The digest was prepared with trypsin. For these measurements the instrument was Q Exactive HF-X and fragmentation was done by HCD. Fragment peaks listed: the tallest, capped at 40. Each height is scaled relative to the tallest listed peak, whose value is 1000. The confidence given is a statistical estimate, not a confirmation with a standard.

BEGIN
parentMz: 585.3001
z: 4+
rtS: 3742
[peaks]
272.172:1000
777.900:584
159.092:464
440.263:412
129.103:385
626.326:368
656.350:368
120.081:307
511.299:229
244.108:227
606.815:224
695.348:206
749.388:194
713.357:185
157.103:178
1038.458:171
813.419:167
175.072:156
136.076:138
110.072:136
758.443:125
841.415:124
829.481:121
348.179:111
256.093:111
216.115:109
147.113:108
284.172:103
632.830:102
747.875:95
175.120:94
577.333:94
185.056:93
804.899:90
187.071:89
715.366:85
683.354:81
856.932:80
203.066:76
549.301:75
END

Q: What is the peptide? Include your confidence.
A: {"RSPVADSAGWVDVDKETLQHK": "99%"}

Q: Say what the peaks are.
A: y1 at 147.113 | y2 at 284.172 | y9²⁺ at 549.301 | y10²⁺ at 606.815 | y11²⁺ at 656.350 | y12²⁺ at 749.388 | y13²⁺ at 777.900 | y14²⁺ at 813.419 | b4 at 440.263 | b5 at 511.299 | b6 at 626.326 | b7 at 713.357 | b9 at 841.415 | y1-H2O at 129.103 | y14-NH3²⁺ at 804.899 | b7-H2O at 695.348 | b7-H2O²⁺ at 348.179 | int DS-CO at 175.072 | int DS-H2O at 185.056 | int AD at 187.071 | int DS at 203.066 | int GW-CO at 216.115 | int GW at 244.108 | imm. H at 110.072 | imm. W at 159.092

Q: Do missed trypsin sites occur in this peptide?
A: Yes, 2: after R1 and K15.